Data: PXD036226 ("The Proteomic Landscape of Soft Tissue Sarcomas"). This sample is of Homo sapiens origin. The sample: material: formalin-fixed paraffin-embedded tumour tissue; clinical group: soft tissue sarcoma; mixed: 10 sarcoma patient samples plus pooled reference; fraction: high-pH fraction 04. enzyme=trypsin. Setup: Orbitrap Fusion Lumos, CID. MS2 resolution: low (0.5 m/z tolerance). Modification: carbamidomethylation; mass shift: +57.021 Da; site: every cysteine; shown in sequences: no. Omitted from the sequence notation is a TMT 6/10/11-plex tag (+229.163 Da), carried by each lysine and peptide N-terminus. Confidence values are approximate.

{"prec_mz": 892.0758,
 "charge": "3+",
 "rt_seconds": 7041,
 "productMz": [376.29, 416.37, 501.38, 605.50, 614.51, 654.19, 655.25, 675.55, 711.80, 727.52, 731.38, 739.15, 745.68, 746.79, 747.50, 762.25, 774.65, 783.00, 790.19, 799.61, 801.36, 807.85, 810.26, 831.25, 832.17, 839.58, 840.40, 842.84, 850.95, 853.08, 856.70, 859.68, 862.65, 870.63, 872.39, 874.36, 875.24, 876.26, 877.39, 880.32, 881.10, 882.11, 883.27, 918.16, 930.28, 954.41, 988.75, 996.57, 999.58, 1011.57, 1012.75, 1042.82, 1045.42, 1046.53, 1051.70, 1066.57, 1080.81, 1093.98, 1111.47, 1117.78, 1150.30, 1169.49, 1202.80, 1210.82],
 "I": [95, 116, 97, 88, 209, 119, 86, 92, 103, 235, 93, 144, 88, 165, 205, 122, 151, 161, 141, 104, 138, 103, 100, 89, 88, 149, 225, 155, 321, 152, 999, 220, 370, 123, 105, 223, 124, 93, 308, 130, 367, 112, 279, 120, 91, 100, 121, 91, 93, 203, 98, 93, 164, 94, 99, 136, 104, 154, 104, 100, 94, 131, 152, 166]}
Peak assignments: b3 605.50, y6 654.19, b10^2 747.50, b11^2 783.00, y7 840.40, y8-NH3 or b13-H2O^2 880.32, b14^2 918.16, y9 996.57
Rank 1: VYIN[Deamidated]YYDM[Oxidation]NAANVGWNN[Deamidated]STFA
Match confidence: speculative, 25%
Alternative assignments: VYIN[Deamidated]YYDM[Oxidation]NAANVGWN[Deamidated]NSTFA [speculative, 20%]; VYIN[Deamidated]YYDM[Oxidation]NAAN[Deamidated]VGWNNSTFA [speculative, 10%]; VYINYYDM[Oxidation]N[Deamidated]AAN[Deamidated]VGWNNSTFA [speculative, 5%]; other [tentative, 40%]
Positional isomers that this scan does not fully resolve.